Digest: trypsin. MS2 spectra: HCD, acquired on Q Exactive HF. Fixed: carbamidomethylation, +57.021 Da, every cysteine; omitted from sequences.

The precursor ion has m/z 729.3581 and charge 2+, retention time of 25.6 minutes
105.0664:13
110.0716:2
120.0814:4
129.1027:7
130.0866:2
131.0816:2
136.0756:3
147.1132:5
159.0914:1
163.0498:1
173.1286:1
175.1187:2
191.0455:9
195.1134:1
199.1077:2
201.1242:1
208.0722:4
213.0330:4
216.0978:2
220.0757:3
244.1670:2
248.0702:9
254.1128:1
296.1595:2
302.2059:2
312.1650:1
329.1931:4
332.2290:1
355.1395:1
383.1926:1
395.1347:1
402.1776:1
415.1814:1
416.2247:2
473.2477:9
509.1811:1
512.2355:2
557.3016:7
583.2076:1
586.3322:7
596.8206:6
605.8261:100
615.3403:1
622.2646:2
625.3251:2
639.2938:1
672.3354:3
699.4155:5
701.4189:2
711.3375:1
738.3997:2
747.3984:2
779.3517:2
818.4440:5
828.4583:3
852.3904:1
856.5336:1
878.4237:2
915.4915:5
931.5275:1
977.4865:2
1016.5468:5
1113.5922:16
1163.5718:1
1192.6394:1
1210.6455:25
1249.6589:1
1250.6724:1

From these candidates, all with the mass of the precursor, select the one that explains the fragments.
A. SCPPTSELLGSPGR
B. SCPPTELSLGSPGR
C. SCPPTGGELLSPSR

Answer A: SCPPTSELLGSPGR.

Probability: 0.99
Fragment annotation: 175.1187 is y1 | 195.1134 is PP internal | 199.1077 is PT internal | 220.0757 is a2 | 248.0702 is b2 | 296.1595 is PPT internal | 312.1650 is y3-NH3 | 329.1931 is y3 | 383.1926 is PPTS internal | 415.1814 is PTSE internal | 416.2247 is y4 | 473.2477 is y5 | 512.2355 is PPTSE internal | 557.3016 is y11 2+ | 586.3322 is y6 | 596.8206 is y12-H2O 2+ | 605.8261 is y12 2+ | 625.3251 is PPTSEL internal | 699.4155 is y7 | 828.4583 is y8 | 915.4915 is y9 | 1016.5468 is y10 | 1113.5922 is y11 | 1192.6394 is y12-H2O | 1210.6455 is y12